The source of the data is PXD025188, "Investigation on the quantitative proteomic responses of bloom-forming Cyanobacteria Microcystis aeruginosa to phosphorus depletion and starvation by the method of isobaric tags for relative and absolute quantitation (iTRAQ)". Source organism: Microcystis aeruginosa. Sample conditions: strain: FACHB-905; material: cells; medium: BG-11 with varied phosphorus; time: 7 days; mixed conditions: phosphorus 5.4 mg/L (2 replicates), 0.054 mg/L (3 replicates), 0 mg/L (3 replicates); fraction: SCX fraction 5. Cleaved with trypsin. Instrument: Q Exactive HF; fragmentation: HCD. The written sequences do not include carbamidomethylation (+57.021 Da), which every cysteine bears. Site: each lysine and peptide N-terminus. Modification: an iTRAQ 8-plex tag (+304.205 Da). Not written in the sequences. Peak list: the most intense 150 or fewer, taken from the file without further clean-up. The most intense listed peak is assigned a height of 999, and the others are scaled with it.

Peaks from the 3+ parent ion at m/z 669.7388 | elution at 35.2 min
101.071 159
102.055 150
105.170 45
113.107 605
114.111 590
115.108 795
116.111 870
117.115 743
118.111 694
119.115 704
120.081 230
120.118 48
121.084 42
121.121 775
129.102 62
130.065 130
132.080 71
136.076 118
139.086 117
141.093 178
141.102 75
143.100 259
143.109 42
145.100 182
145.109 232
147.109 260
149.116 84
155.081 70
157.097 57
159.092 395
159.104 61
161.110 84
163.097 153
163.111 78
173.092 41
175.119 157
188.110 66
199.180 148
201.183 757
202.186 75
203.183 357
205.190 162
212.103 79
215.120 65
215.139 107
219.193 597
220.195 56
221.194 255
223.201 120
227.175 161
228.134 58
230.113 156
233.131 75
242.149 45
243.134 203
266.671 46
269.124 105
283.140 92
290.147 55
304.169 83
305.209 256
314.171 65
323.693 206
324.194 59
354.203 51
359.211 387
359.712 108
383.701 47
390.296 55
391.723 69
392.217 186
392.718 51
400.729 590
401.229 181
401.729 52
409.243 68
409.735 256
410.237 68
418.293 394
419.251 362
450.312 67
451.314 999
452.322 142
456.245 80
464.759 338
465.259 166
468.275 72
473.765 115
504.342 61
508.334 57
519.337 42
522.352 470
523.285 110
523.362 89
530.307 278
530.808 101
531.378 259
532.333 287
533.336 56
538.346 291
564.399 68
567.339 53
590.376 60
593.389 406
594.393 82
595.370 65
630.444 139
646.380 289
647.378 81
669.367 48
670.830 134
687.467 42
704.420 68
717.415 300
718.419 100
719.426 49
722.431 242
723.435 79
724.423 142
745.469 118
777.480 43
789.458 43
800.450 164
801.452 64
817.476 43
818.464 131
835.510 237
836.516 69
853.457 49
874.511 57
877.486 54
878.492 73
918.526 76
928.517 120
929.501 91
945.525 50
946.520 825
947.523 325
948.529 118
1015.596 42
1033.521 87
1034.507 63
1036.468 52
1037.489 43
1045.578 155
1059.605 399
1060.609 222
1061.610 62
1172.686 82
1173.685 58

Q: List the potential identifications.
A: NINATQIILEAAK (99%)

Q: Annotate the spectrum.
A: [(451.314, "y1"), (522.352, "y2"), (593.389, "y3"), (722.431, "y4"), (835.510, "y5"), (595.370, "y8^2"), (419.251, "b1"), (532.333, "b2"), (646.380, "b3"), (717.415, "b4"), (818.464, "b5"), (946.520, "b6"), (1059.605, "b7"), (1172.686, "b8"), (704.420, "y4-H2O"), (800.450, "b5-H2O"), (928.517, "b6-H2O"), (929.501, "b6-NH3"), (504.342, "a2"), (918.526, "a6"), (314.171, "internal LEA"), (101.071, "imm Q"), (102.055, "imm E"), (305.209, "cleaved tag"), (113.107, "reporter"), (114.111, "reporter"), (115.108, "reporter"), (116.111, "reporter"), (117.115, "reporter"), (118.111, "reporter"), (119.115, "reporter"), (120.118, "reporter"), (121.121, "reporter"), (452.322, "y1 13C"), (533.336, "b2 13C"), (594.393, "y3 13C"), (647.378, "b3 13C"), (718.419, "b4 13C"), (719.426, "b4 13C2"), (723.435, "y4 13C"), (801.452, "b5-H2O 13C"), (836.516, "y5 13C"), (947.523, "b6 13C"), (948.529, "b6 13C2"), (1060.609, "b7 13C"), (1061.610, "b7 13C2"), (1173.685, "b8 13C")]